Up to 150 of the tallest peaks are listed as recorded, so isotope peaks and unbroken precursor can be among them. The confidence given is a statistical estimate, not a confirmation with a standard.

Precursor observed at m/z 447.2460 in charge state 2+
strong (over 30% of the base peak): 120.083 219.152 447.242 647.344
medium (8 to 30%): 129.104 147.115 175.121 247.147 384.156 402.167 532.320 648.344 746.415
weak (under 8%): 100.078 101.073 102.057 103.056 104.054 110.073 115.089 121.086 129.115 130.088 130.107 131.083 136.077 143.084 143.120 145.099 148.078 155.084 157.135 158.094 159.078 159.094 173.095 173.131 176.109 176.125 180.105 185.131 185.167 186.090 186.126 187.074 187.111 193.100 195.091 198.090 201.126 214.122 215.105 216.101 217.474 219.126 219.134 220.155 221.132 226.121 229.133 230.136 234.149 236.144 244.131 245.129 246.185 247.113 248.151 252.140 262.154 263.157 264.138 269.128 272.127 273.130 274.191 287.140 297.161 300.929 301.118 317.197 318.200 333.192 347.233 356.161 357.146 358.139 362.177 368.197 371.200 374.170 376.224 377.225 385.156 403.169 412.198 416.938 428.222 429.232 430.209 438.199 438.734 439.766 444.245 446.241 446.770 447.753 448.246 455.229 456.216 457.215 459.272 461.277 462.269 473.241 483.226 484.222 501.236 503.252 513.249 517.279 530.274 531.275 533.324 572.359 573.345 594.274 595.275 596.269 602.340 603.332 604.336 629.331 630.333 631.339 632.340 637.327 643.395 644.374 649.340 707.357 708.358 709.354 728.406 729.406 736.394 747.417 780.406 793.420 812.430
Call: FVDANTVK (prob. 99%)
Elemental formula: C40H64N10O13 | Theoretical neutral mass: 892.4654 Da | Precursor mass error: +13.4 ppm | Matched intensity: 56% | Residues whose order the peaks leave open: none
Peaks accounted for: 147.12 y1; 246.19 y2; 347.23 y3; 461.28 y4; 532.32 y5; 647.34 y6; 746.42 y7; 247.15 b2; 362.18 b3; 129.10 y1-H2O; 130.09 y1-NH3; 629.33 y6-H2O; 728.41 y7-H2O; 219.15 a2; 438.73 precursor-NH3²⁺; 158.09 internal AN-CO; 159.08 internal DA-CO; 173.13 internal TV-CO; 186.09 internal AN; 187.07 internal DA; 187.11 internal VD-CO; 198.09 internal NT-H2O; 201.13 internal TV; 215.11 internal VD; 216.10 internal NT; 269.13 internal ANT-H2O; 287.14 internal ANT; 301.12 internal DAN; 402.17 internal DANT; 120.08 immonium F; 121.09 immonium F isotope; 130.11 y1-H2O isotope; 220.16 a2 isotope; 248.15 b2 isotope; 403.17 internal DANT isotope; 533.32 y5 isotope; 648.34 y6 isotope; 747.42 y7 isotope
Further peaks fit a co-eluting peptide: MKDGVVIM[Oxidation]NASR, 3+, precursor 446.23. Ions: 175.12 y1; 262.15 y2; 333.19 y3; 594.27 y5; 630.33 b6; 707.36 y6

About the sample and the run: Recorded for this sample: material: bacterial cells; medium: meat simulation medium; time: exponential growth phase. The proteins had been digested by trypsin. Instrument = Q Exactive HF-X; fragmentation = HCD.